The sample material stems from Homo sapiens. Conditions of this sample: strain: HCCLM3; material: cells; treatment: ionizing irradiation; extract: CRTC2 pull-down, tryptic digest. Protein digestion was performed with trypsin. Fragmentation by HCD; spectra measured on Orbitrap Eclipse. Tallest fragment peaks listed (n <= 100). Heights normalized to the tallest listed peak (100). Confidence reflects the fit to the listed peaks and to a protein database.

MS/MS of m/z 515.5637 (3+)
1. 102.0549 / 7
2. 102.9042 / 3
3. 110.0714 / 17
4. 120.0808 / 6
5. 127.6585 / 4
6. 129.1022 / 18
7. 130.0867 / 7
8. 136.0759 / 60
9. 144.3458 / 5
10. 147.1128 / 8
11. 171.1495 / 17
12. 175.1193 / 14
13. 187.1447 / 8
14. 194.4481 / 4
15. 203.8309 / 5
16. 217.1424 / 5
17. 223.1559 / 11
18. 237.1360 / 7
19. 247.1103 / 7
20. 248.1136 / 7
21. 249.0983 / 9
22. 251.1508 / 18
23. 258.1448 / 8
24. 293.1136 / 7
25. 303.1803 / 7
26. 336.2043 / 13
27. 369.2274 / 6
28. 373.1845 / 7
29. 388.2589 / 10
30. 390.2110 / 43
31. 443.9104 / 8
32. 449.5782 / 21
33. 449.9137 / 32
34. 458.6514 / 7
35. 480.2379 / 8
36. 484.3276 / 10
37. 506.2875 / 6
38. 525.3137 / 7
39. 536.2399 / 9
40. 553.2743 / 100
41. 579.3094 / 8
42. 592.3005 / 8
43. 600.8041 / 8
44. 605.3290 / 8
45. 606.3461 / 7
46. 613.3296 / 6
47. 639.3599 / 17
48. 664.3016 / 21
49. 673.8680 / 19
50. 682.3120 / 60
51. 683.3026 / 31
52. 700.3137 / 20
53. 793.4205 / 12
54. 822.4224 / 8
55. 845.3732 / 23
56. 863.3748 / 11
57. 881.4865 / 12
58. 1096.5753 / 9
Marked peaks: y1 +R (175.1193) | y2 +Q (303.1803) | y3 +S (390.2110) | y4 +Y (553.2743) | y5 +E (682.3120) | y6 +Y (845.3732) | b6 (700.3137) | b7 +Y (863.3748) | y3-NH3 (373.1845) | y4-NH3 (536.2399) | y5-H2O (664.3016) | b2-H2O (248.1136) | b2-NH3 (249.0983) | int(EY) (293.1136) | Imm-E (102.0549) | Imm-H (110.0714) | Imm-F (120.0808) | Imm-Y (136.0759)
Best candidate: QHGTFEYEYSQR - 99%
Molecular formula: C68H93N19O23
Monoisotopic mass: 1543.6692 Da
Explained intensity: 51%
Bonds covered: 6 of 11
From protein: Splicing factor, proline- and glutamine-rich (SFPQ, P23246)
Position in protein: 482-493
Taxon: Homo sapiens
Measured neutral mass: 1543.669 Da
Cleavage: one end was not made by the enzyme
Residues the ladder does not order: Q1-E6